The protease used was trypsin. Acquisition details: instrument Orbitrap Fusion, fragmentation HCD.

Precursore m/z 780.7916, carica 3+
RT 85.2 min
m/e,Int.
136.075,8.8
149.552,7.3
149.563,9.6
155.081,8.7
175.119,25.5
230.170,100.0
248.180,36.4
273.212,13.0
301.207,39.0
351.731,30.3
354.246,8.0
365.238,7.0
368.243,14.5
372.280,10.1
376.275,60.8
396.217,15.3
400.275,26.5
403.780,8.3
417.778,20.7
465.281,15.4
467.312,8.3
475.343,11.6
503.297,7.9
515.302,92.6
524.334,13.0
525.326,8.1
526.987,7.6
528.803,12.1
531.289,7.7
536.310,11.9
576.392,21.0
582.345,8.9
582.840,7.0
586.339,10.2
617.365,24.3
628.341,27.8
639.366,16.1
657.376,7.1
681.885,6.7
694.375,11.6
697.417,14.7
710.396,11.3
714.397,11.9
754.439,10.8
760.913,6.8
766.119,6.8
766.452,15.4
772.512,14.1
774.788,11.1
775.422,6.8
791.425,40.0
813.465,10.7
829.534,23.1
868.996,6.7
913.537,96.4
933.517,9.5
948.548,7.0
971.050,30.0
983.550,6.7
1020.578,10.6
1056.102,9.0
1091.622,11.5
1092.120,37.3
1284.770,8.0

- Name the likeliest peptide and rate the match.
  (tmt)-AVN(deam)AAGVSRPSATVGPVTVK(tmt) [near certain, 99%]

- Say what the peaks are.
  int GP: 155.081
cleaved tag: 230.170
a1: 273.212
b1: 301.207
a2: 372.280
y1: 376.275
b2: 400.275
y2: 475.343
b3: 515.302
b9++: 528.803
y3: 576.392
b4: 586.339
b5-H2O: 639.366
b5: 657.376
b6: 714.397
y5: 772.512
p-H2O+++: 774.788
b7: 813.465
y6: 829.534
y17++: 913.537
b18++: 933.517
y18++: 971.050
y19++: 1020.578
y11: 1284.770

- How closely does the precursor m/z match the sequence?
  Computed m/z 780.7932, giving -2.1 ppm error.